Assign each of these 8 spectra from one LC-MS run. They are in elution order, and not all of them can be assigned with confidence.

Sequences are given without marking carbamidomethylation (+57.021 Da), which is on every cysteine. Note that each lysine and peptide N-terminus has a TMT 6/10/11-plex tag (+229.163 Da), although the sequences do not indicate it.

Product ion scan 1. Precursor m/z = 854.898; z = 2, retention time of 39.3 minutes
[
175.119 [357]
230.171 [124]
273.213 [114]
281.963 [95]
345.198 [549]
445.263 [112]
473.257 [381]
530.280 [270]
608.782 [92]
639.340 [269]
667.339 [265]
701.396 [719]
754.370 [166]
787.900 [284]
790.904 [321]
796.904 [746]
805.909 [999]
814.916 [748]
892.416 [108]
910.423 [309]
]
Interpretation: DQGHSSS(+79.97)PTGSLAR
Probability correct: 95%
Taxon: Mus musculus
Measured neutral mass: 1707.781 Da
Residues the ladder does not order: S6-S7, P8-A13
Annotated peaks:
175.119 → y1
230.171 → whole tag
345.198 → b1
445.263 → a2
473.257 → b2
530.280 → b3
639.340 → a4
667.339 → b4
701.396 → y7
754.370 → b5
805.909 → prec-H3PO4^2
910.423 → b7-H3PO4

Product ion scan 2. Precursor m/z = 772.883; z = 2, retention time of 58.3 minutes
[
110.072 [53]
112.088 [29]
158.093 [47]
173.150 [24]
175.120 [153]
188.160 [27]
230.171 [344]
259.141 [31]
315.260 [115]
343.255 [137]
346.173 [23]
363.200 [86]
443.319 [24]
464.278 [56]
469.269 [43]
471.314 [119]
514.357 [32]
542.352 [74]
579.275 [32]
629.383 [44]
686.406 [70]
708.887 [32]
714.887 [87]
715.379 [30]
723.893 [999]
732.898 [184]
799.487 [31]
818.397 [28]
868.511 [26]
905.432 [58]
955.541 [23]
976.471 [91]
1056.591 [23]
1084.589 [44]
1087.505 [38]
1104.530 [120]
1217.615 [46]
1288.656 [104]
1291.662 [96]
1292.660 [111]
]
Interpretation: LQASGLS(+79.97)SESTR
Probability correct: 98%
Taxon: Mus musculus
Measured neutral mass: 1543.751 Da
Residues the ladder does not order: S8-E9, S10-T11
Annotated peaks:
112.088 → Imm-R-NH3
158.093 → y1-NH3
175.120 → y1
230.171 → whole tag
259.141 → y2-NH3
315.260 → a1
343.255 → b1
346.173 → y3-NH3
363.200 → y3
443.319 → a2
471.314 → b2
514.357 → a3
542.352 → b3
579.275 → y5
629.383 → b4
686.406 → b5
723.893 → prec-H3PO4^2
799.487 → b6
818.397 → y8-H3PO4
868.511 → b7-H3PO4
905.432 → y9-H3PO4
955.541 → b8-H3PO4
976.471 → y10-H3PO4
1084.589 → b9-H3PO4
1104.530 → y11-H3PO4

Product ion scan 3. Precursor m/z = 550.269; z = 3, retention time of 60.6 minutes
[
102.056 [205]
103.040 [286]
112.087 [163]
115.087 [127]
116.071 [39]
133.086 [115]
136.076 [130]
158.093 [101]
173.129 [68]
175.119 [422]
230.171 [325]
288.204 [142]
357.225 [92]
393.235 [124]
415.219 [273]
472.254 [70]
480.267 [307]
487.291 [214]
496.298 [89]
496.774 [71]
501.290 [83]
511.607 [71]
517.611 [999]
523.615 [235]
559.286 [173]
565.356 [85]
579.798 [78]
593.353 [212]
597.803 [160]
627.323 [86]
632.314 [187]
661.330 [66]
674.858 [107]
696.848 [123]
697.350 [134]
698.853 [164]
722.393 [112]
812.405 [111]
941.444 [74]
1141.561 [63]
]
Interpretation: YSLEGGRSDS(+79.97)LR
Probability correct: 99%
Taxon: Mus musculus
Measured neutral mass: 1647.785 Da
Residues the ladder does not order: G5-R7, S8-D9
Annotated peaks:
102.056 → Imm-E
112.087 → Imm-R-NH3
136.076 → Imm-Y
158.093 → y1-NH3
175.119 → y1
230.171 → whole tag
288.204 → y2
357.225 → y3-H3PO4
393.235 → b1
415.219 → y8-H3PO4^2
472.254 → y4-H3PO4
480.267 → b2
496.774 → b7^2
517.611 → prec-H3PO4^3
559.286 → y5-H3PO4
565.356 → a3
579.798 → y11-H3PO4^2
593.353 → b3
597.803 → b9^2
632.314 → b10-H3PO4^2
722.393 → b4

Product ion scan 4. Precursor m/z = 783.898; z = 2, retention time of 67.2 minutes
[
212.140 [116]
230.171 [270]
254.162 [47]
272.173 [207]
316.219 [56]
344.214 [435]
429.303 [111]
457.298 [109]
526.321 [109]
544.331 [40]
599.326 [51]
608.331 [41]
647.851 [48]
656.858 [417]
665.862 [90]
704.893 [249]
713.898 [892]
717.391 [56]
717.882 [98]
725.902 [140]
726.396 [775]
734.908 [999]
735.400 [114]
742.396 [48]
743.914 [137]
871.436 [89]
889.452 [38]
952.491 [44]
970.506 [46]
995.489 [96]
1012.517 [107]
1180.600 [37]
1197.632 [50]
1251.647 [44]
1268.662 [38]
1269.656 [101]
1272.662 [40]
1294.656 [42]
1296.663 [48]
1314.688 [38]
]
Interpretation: NLSS(+79.97)EEVARPR
Probability correct: 90%
Not ruled out: NLS(+79.97)SEEVARPR (10%)
Positional isomers that this scan does not fully resolve.
Taxon: Mus musculus
Measured neutral mass: 1565.781 Da
Residues the ladder does not order: S4-R9, P10-R11
Annotated peaks (best match):
230.171 → whole tag
254.162 → y2-H2O
272.173 → y2
316.219 → a1
344.214 → b1
429.303 → a2
457.298 → b2
526.321 → b3-H2O
544.331 → b3
599.326 → b9-H3PO4^2
647.851 → b10-H3PO4^2
734.908 → prec-H3PO4^2
742.396 → b5-H3PO4
871.436 → b6-H3PO4
970.506 → b7-H3PO4
1012.517 → y9-H3PO4
1197.632 → b9-H3PO4

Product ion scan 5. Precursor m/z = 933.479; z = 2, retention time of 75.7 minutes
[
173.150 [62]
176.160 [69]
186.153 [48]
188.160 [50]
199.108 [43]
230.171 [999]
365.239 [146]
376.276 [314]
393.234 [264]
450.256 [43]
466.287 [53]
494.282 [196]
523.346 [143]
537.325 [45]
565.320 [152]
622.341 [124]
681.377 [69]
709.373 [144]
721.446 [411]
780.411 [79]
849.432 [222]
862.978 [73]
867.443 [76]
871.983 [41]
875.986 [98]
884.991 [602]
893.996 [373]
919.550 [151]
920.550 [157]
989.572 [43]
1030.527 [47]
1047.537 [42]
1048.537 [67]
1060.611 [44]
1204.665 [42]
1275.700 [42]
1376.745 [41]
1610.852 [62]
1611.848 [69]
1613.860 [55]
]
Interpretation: YTAGSAS(+79.97)PTPTFK
Probability correct: 85%
Not ruled out: YTAGSASPT(+79.97)PTFK (10%)
Positional isomers that this scan does not fully resolve.
Taxon: Mus musculus
Measured neutral mass: 1864.943 Da
Residues the ladder does not order: P8-T9, P10-T11
Annotated peaks (best match):
199.108 → internal PT
230.171 → whole tag
365.239 → a1
376.276 → y1
393.234 → b1
466.287 → a2
494.282 → b2
523.346 → y2
537.325 → a3
565.320 → b3
622.341 → b4
681.377 → a5
709.373 → b5
721.446 → y4
780.411 → b6
849.432 → b7-H3PO4
919.550 → y6
920.550 → y6 isotope
1047.537 → b9-H3PO4

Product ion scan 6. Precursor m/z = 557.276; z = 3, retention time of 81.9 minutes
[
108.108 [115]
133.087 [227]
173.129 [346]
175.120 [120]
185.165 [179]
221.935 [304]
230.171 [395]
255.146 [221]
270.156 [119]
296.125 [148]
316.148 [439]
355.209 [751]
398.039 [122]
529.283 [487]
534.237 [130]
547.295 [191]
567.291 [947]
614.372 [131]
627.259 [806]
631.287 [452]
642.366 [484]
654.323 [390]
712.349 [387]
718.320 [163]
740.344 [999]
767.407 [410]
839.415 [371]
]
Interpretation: ST(+79.97)ELVLSPDM(+15.99)PR
Probability correct: 65%
Not ruled out: S(+79.97)TELVLSPDM(+15.99)PR (35%)
Positional isomers that this scan does not fully resolve.
Taxon: Mus musculus
Measured neutral mass: 1668.806 Da
Annotated peaks (best match):
175.120 → y1
230.171 → whole tag
255.146 → y2-NH3
316.148 → y5^2
355.209 → y3-CH4SO
529.283 → b3-H3PO4
534.237 → y4
567.291 → y5-CH4SO
627.259 → b3
631.287 → y5
642.366 → b4-H3PO4
654.323 → y6-CH4SO
712.349 → a4
718.320 → y6
740.344 → b4
767.407 → y7-CH4SO
839.415 → b5

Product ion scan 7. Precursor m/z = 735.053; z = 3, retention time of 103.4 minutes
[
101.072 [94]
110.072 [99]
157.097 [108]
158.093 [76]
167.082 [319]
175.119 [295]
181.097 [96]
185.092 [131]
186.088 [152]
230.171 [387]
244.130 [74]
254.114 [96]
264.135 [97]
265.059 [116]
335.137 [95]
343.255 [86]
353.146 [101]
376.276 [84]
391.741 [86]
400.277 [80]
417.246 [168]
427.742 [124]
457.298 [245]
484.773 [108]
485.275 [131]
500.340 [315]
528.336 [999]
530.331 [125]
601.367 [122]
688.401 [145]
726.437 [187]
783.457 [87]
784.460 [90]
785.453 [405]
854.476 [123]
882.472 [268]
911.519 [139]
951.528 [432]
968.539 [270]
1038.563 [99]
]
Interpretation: LGGAPTGQGVSPS(+79.97)PSAILER
Probability correct: 95%
Taxon: Mus musculus
Measured neutral mass: 2202.137 Da
Residues the ladder does not order: P5-T6, V10-S13, L18-E19
Annotated peaks:
101.072 → Imm-Q
157.097 → internal GV
158.093 → y1-NH3
167.082 → internal SP-H2O
175.119 → y1
185.092 → internal SP
186.088 → internal GQ
230.171 → whole tag
244.130 → internal GVS
265.059 → internal PS(+79.97)
343.255 → b1
400.277 → b2
417.246 → y3
427.742 → y8-H3PO4^2
457.298 → b3
500.340 → a4
528.336 → b4
530.331 → y4
601.367 → y5
688.401 → y6
726.437 → b6
783.457 → b7
785.453 → y7
854.476 → y8-H3PO4
911.519 → b8
968.539 → b9
1038.563 → y10-H3PO4

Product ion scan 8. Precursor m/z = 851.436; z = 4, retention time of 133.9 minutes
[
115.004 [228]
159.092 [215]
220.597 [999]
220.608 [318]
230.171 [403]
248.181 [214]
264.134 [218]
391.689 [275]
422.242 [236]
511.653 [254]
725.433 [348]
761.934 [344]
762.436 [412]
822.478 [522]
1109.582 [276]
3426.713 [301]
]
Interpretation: LSGINEIPRPFS(+79.97)PPVTSNTS(+79.97)PPPTAPLAR
Probability correct: 35%
Not ruled out: LSGINEIPRPFS(+79.97)PPVTS(+79.97)NTSPPPTAPLAR (5%); LSGINEIPRPFS(+79.97)PPVTSNT(+79.97)SPPPTAPLAR (5%); LSGINEIPRPFS(+79.97)PPVT(+79.97)SNTSPPPTAPLAR (5%)
Positional isomers that this scan does not fully resolve.
Measured neutral mass: 3401.715 Da
Annotated peaks (best match):
230.171 → whole tag
725.433 → y7
761.934 → b12-H3PO4^2
762.436 → b12-H3PO4^2 isotope
822.478 → y8

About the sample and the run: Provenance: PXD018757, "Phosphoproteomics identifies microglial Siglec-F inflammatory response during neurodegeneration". Source organism: Mus musculus. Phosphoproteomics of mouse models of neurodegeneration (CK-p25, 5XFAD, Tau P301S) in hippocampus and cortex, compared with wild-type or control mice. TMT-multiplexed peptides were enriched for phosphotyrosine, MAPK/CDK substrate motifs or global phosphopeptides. Recorded for this sample: method: TMT labelled, phosphopeptide enrichment, LC-MS/MS. Digestion: trypsin. The method of fragmentation was HCD.